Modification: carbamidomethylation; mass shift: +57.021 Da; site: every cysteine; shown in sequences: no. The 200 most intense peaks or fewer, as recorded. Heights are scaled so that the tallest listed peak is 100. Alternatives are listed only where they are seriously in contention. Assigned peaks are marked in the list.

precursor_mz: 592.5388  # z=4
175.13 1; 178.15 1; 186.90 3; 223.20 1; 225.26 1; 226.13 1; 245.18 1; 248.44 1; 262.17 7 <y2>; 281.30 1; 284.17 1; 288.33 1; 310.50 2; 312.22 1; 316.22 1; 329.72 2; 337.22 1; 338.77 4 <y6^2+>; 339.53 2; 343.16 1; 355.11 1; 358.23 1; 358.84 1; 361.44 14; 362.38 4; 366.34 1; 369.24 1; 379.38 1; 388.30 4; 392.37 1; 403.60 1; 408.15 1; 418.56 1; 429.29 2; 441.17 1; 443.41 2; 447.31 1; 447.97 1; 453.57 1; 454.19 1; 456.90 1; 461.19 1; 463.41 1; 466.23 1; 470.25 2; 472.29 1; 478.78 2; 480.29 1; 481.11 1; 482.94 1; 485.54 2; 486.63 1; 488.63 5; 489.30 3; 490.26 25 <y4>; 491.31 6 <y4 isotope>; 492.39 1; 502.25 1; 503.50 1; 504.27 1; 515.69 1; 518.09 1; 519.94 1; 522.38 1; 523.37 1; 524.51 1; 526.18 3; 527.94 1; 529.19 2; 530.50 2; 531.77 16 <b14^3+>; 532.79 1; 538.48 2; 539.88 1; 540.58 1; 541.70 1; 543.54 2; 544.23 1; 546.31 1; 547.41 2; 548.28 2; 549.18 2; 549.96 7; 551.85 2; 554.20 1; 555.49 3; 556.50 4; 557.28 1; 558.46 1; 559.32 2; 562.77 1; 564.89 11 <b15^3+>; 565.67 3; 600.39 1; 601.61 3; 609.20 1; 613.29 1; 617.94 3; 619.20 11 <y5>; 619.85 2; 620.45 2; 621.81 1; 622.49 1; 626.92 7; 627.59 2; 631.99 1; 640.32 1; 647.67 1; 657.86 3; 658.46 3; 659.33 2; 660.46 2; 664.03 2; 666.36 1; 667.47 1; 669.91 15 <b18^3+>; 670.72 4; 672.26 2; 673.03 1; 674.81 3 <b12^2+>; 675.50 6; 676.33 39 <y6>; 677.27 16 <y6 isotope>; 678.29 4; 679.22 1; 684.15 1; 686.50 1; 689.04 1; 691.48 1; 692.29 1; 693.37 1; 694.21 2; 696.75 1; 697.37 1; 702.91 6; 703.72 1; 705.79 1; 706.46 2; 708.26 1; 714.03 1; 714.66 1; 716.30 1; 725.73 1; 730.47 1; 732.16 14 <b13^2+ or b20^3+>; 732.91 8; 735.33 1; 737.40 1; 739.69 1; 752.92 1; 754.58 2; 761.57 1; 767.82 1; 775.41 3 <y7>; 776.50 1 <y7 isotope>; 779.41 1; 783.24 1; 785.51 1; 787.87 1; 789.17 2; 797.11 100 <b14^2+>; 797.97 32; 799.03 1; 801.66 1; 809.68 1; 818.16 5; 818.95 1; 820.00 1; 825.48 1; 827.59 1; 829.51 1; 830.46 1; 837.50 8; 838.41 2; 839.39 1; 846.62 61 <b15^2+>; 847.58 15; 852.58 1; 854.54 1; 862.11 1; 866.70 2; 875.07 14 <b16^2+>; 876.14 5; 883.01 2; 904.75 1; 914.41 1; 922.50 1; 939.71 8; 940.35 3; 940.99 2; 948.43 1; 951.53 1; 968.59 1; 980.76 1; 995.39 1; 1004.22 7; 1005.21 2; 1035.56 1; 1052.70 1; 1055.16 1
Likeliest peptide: IDKELDAANHQLDEVGEEVSR
Conf.: 99%
Other candidates: n/a
PTMs: none
Elemental formula: C98H159N29O39
Bonds covered: 7 of 20
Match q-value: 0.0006
Protein: Poly granule-associated protein (PP_5008, Q88D20)
Position in protein: 63-83
Observed mass: 2366.126 Da

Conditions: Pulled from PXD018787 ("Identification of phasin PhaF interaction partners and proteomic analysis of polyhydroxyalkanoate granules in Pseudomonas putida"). Sample species: Pseudomonas putida KT2440. Conditions of this sample: strain: KT2440; material: PHA granules; medium: M63 nitrogen-limited minimal medium with 15 mM sodium octanoate; time: 24 hours; extract: sucrose gradient granule isolation. Proteins were digested with trypsin. The measurements used LTQ Orbitrap Velos as the mass spectrometer and CID for fragmentation. Fragments were measured at unit resolution, so match them within 0.5 m/z.